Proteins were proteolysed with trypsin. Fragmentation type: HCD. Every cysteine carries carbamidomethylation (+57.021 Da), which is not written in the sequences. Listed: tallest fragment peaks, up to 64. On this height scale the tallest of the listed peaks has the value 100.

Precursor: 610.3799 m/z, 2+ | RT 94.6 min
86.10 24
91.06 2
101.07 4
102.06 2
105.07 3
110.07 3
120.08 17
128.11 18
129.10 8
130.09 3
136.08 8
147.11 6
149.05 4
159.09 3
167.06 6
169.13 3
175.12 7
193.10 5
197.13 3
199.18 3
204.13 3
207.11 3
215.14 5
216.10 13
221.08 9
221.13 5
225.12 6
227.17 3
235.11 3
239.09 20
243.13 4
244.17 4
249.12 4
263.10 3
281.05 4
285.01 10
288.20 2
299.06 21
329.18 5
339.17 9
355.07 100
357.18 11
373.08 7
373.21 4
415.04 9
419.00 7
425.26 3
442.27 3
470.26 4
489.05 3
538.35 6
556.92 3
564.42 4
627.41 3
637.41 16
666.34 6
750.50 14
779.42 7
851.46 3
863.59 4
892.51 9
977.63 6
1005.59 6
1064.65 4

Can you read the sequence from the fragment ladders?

For the precursor at m/z 610.3799 in charge state 2+, the neutral mass is 1218.745 Da.

Beginning at water plus a proton (19.018), read the y ions from the C-terminus:
y1 175.12: +156.10 = R
y2 288.20: +113.08 = L/I
y3 425.26: +137.06 = H
y4 538.35: +113.09 = L/I
y5 637.41: +99.06 = V
y6 750.50: +113.09 = L/I
y7 863.59: +113.09 = L/I
y8 977.63: +114.04 = N
y9 1064.65: +87.02 = S
Gap from the last y ion to MH+: 155.10 = L/I with the terminal +42.01

With a proton (1.007) as the starting point, the b ladder from the N-terminus reads:
b2 243.13: +242.12 = possibly E + L/I, or K + N
b3 357.18: +114.05 = N
b4 470.26: +113.08 = L/I

(ac)-ISNLIVLHLR, calculated mass 1218.745 Da, is the peptide that was matched. These steps cannot tell L from I.

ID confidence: 90%
Explained peaks: 86.10 imm. L/I; 110.07 imm. H; 128.11 a1; 175.12 y1; 215.14 a2; 225.12 b2-H2O; 243.13 b2; 288.20 y2; 329.18 a3; 339.17 b3-H2O; 357.18 b3; 425.26 y3; 442.27 a4; 470.26 b4; 538.35 y4; 637.41 y5; 750.50 y6; 863.59 y7; 977.63 y8; 1064.65 y9